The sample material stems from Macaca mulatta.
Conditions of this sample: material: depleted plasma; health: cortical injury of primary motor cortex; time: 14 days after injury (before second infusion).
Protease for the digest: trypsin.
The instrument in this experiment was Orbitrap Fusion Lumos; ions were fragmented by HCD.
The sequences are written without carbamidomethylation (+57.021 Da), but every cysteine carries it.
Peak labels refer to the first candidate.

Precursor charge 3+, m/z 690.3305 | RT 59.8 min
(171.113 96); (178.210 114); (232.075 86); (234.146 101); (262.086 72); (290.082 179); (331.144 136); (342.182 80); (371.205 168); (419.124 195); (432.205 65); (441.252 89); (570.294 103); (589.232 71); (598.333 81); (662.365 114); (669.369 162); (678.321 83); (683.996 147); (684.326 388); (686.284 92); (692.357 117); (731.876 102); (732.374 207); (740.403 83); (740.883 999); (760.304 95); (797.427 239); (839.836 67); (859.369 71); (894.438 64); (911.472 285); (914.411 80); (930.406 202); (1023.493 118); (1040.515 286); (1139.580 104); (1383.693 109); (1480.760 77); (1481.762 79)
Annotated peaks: 234.146 [y2+], 371.205 [y3+], 598.333 [y5+], 669.369 [y6+], 740.403 [y7+], 797.427 [y8+], 911.472 [y9+], 1040.515 [y10+], 1139.580 [y11+], 570.294 [y11++], 692.357 [y13++], 1480.760 [y14+], 740.883 [y14++], 171.113 [b2+], 331.144 [b3+], 589.232 [b5+], 686.284 [b6+], 930.406 [b8+], 894.438 [y9-NH3+], 1023.493 [y10-NH3+], 731.876 [y14-H2O++], 732.374 [y14-NH3++], 684.326 [precursor-H2O+++], 232.075 [int(AC)], 262.086 [int(CE-CO)], 290.082 [int(CE)], 342.182 [int(PPF)], 419.124 [int(CEE)], 441.252 [int(PPFV)], 1481.762 [y14+ 13C]
Peptide call: VACEEPPFVENGAANLHSK - 0.99
PTMs: only the fixed ones
Theoretical neutral mass: 2067.9684 Da
Mass error: +0.6 ppm
Explained intensity: 84%
Bond coverage: 13 of 18
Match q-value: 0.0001
Taxon: Macaca mulatta
Measured neutral mass: 2067.970 Da